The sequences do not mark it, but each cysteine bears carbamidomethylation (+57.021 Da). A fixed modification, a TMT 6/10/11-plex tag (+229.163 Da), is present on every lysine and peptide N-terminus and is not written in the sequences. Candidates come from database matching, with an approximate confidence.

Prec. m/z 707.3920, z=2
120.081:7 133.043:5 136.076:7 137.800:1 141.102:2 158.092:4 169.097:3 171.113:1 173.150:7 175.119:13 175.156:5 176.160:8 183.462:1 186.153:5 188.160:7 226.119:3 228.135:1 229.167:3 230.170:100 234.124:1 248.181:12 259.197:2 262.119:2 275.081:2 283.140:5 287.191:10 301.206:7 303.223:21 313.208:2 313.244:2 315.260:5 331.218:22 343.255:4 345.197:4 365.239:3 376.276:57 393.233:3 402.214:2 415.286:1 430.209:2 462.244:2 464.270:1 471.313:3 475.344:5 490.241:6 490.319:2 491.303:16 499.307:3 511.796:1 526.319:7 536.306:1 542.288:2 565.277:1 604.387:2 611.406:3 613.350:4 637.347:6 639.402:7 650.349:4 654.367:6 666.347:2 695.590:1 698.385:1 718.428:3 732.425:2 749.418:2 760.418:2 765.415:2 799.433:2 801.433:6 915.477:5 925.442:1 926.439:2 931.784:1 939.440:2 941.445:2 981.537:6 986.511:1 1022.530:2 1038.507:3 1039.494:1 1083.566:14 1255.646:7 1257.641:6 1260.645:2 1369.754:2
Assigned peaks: 120.081: imm(F), 136.076: imm(Y), 230.170: tag ion, 283.140: int. PAN, 303.223: a1, 331.218: b1, 376.276: y1, 430.209: int. PANF, 471.313: a3, 491.303: y2, 499.307: b3, 542.288: y7++, 613.350: b4, 654.367: y3, 698.385: precursor-H2O++, 732.425: a5, 760.418: b5, 801.433: y4, 915.477: y5, 986.511: y6, 1038.507: b7, 1083.566: y7
Interpretation: TPANFYDK
How sure: very high
Lower-ranked matches: none close
Mods: only the fixed ones
Calculated mass: 1412.7706 Da
Bond coverage: 7 of 7
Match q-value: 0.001
Measured neutral mass: 1412.769 Da
Residues whose order the peaks leave open: none

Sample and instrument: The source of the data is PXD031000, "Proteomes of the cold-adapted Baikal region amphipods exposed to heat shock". The enzyme used for digestion was trypsin. Spectra were acquired on Q Exactive. Peaks come from MaxQuant's processed lists, in which most multiply charged fragments are given as 1+.